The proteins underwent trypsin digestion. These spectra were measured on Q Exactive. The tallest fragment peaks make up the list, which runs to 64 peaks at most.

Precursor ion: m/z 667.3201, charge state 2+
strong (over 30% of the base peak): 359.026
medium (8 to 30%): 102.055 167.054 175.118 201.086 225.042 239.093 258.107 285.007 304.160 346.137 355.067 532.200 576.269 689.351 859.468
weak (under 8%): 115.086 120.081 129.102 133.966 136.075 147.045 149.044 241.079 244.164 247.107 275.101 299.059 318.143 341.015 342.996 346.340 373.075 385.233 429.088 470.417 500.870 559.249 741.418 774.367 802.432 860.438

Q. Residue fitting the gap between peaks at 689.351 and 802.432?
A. The spacing of 113.081 matches leucine or isoleucine (L/I), whose residue mass is 113.084.

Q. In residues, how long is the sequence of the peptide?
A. It contains 12 residues.

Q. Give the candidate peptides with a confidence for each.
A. (pyro)-QYAEGLITNGER
Reliability: secure

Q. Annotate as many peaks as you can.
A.
| m/z | ion |
|---|---|
| 175.118 | y1 |
| 304.160 | y2 |
| 576.269 | y5 |
| 689.351 | y6 |
| 802.432 | y7 |
| 859.468 | y8 |
| 275.101 | b2 |
| 346.137 | b3 |
| 532.200 | b5 |
| 559.249 | y5-17 |
| 247.107 | a2 |
| 318.143 | a3 |
| 258.107 | int. AEG |
| 102.055 | Imm-E |
| 136.075 | Imm-Y |

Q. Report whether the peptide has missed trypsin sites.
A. None present.

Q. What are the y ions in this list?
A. y1, y2, y5, y6, y7 and y8.